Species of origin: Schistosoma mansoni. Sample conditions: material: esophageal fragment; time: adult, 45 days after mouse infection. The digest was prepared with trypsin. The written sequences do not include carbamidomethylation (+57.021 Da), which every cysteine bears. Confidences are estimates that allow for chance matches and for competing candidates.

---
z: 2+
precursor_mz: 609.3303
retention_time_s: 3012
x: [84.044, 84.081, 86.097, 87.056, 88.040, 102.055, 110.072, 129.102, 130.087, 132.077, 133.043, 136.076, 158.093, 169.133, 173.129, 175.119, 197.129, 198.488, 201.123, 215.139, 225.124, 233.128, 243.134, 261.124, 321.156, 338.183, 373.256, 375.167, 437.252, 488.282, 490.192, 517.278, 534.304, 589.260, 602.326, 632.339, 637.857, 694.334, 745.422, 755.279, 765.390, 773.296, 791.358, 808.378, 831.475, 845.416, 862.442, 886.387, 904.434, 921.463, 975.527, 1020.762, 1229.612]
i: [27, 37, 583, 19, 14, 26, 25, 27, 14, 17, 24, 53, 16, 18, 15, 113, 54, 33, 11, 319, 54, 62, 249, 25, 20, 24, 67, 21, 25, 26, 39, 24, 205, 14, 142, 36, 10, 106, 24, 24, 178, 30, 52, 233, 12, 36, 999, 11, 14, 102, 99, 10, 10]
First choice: ELLPYNDVVR - very high
Modified residues: none | Chemical formula: C55H88N14O17 | Mass error: +0.7 ppm | Explained intensity: 71% | Bond coverage: 7 of 9 | Neutral mass: 1216.646 Da | Stretches of unproven order: E1-L2
Peak annotations: immonium E-H2O 84.044, immonium L/I 86.097, immonium N 87.056, immonium D 88.040, a1 102.055, immonium Y 136.076, y1-NH3 158.093, y1 175.119, a2 215.139, b2-H2O 225.124, int. PY-CO 233.128, b2 243.134, int. PY 261.124, y3 373.256, int. PYN 375.167, y4 488.282, int. PYND 490.192, int. PYNDV 589.260, y5 602.326, y6 765.390, y7 862.442, y8 975.527